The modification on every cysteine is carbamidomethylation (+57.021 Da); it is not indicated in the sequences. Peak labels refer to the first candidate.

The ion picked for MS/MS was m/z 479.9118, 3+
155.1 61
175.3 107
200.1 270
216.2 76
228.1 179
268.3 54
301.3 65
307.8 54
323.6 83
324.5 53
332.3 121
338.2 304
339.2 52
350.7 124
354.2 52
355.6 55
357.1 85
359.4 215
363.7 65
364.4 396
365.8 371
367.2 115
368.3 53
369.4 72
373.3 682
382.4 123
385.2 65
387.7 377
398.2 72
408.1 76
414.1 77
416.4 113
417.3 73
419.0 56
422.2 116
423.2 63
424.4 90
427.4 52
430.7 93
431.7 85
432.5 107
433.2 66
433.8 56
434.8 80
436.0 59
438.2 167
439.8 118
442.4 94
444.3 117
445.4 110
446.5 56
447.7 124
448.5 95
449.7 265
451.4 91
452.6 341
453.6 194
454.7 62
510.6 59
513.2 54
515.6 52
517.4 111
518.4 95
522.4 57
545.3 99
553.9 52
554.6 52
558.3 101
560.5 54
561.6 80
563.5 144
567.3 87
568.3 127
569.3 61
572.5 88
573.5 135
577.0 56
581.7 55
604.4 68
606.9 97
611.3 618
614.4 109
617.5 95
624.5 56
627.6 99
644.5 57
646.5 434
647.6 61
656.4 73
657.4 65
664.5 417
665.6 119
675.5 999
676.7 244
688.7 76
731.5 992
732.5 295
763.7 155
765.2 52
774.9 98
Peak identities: 332.3 (y(3) +QGK); 560.5 (y(5) +DL); 675.5 (y(6) +N[+0.9840]); 338.2 (y(6)^2); 387.7 (y(7)^2 +V); 416.4 (b(4)); 563.5 (b(5) +F); 664.5 (b(6) +T); 382.4 (b(7)^2 +V); 646.5 (b(12)^2); 665.6 (b(6) 13C); 676.7 (y(6) 13C)
Putative peptide: KGTEFTVN[+0.9840]DLQGK
Certainty: very strong, 98%
PTMs: deamidation on N8; Elemental formula: C62H100N16O23; Monoisotopic mass: 1436.7147 Da; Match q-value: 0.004; Measured neutral mass: 1436.714 Da

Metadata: Organism of origin: Gallus gallus. Sample details: strain: Lohmann Tradition laying hens; material: egg vitelline membrane; time: 28 days storage; treatment: storage at 20 °C. Peptides were produced with trypsin as the protease. Mass spectrometer: LTQ Orbitrap Velos. Fragment masses are of low resolution, good to about 0.5 m/z.